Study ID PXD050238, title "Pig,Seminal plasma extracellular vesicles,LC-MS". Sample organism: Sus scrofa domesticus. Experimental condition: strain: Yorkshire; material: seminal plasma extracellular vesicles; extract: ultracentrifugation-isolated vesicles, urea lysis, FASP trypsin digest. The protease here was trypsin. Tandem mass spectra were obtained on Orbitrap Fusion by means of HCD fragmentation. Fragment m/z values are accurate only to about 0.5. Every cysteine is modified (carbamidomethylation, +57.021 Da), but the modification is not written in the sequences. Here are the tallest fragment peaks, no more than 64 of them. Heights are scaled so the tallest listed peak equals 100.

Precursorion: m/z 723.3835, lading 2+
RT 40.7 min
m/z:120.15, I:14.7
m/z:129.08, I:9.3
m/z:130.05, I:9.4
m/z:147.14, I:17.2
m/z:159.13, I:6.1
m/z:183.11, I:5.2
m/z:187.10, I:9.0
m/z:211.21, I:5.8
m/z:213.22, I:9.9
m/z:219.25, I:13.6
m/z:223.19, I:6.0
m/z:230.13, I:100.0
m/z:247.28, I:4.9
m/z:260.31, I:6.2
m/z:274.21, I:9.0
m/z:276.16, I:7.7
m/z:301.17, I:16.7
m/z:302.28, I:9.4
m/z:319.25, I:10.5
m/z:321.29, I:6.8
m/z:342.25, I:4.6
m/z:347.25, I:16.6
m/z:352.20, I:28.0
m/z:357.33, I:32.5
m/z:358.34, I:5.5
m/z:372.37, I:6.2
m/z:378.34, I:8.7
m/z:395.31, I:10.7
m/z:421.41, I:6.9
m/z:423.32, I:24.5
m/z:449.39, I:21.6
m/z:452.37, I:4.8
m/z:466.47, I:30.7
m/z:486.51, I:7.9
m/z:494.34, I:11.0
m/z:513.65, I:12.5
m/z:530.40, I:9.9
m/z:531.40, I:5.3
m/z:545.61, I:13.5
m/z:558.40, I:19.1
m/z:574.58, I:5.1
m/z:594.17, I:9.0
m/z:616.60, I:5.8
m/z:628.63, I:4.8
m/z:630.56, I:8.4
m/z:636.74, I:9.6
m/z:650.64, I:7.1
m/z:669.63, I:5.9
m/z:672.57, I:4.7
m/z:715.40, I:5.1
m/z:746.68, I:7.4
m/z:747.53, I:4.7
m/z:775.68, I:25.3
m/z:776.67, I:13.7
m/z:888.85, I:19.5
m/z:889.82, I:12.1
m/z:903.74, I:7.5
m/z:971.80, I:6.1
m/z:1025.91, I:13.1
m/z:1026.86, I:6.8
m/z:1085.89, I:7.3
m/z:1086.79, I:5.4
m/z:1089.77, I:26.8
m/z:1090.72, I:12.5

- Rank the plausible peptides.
  ADSFHIFRDPLK
Confidence: 0.99

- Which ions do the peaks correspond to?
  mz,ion
147.14,y1
260.31,y2
357.33,y3
628.63,y5
775.68,y6
888.85,y7
1025.91,y8
513.65,y8^2
630.56,y10^2
187.10,b2
274.21,b3
421.41,b4
558.40,b5
1089.77,b9
545.61,b9^2
594.17,b10^2
530.40,a5
120.15,immonium F
358.34,y3+i
776.67,y6+i
889.82,y7+i
1026.86,y8+i
1090.72,b9+i